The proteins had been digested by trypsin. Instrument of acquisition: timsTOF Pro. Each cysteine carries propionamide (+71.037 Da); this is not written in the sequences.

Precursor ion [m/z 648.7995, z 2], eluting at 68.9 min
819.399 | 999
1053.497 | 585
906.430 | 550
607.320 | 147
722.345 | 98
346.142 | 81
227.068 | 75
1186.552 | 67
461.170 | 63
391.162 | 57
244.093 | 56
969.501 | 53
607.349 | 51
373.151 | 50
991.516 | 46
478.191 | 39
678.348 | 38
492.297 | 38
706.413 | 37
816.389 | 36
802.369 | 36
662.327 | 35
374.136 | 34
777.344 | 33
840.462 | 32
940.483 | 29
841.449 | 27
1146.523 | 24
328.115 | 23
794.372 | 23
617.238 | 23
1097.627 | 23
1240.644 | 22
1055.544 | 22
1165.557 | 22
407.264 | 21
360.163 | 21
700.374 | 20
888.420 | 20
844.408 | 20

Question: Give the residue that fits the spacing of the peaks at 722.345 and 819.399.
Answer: A difference of 97.054 is observed; it matches proline (P), residue mass 97.053.

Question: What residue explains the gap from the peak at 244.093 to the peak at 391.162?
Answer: The peaks are 147.069 apart, matching phenylalanine (F) with residue mass 147.068.

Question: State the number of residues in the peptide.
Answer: Its length is 11 residues.

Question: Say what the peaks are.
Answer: b2-17 (227.068), b2 (244.093), internal PDD (328.115), b3-18 (373.151), b3-17 (374.136), b3 (391.162), b4-17 (461.170), b4 (478.191), y4 (492.297), y5 (607.320), y6 (722.345), y7-17 (802.369), y7 (819.399), y8-18 (888.420), y8 (906.430), y9 (1053.497)

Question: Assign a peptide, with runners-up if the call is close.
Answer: DQFSPDDFLGR (secure)

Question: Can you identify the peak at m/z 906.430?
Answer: m/z 906.430, ion y8, the last 8 residues (SPDDFLGR), charge 1+.

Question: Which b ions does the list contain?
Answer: b2, b3 and b4.